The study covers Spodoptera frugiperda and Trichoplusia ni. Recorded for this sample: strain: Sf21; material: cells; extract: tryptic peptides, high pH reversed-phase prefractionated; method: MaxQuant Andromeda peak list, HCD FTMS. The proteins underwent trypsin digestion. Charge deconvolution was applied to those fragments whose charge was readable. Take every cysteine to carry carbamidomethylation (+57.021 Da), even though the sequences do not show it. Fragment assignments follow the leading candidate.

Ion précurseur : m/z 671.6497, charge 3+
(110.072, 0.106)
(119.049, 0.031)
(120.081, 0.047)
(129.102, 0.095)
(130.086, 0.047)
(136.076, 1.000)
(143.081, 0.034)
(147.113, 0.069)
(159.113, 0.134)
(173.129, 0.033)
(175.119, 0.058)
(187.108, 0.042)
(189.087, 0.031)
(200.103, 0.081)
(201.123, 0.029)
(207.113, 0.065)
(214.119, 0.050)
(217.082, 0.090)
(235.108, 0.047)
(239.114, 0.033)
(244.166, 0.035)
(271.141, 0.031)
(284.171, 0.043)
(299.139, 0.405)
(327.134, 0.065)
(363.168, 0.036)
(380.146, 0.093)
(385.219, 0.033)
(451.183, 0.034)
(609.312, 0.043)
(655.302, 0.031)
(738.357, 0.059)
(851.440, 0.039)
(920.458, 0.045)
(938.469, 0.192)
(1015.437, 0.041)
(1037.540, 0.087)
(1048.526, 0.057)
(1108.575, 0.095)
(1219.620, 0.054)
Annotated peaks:
147.11  y_1
284.17  y_2
385.22  y_3
609.31  y_5
738.36  y_6
851.44  y_7
938.47  y_8
1037.54  y_9
1108.58  y_10
327.13  b_2
129.10  y_1-H2O
130.09  y_1-NH3
920.46  y_8-H2O
299.14  a_2
159.11  internal-VS-CO
173.13  internal-SI-CO
187.11  internal-VS
189.09  internal-SE-CO
200.10  internal-AQ
201.12  internal-SI
207.11  internal-YA-CO
217.08  internal-SE
235.11  internal-YA
239.11  internal-HT
271.14  internal-AQA
363.17  internal-YAQ
380.15  internal-YSE
451.18  internal-SEYA
110.07  H immonium
136.08  Y immonium
Sequence: YYSEYAQAVSIESHTHK
How sure: 99%
Bond coverage: 10 of 16
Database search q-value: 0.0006
Precursor neutral mass: 2011.927 Da
Residues whose order the peaks leave open: S3-Q7, S13-H14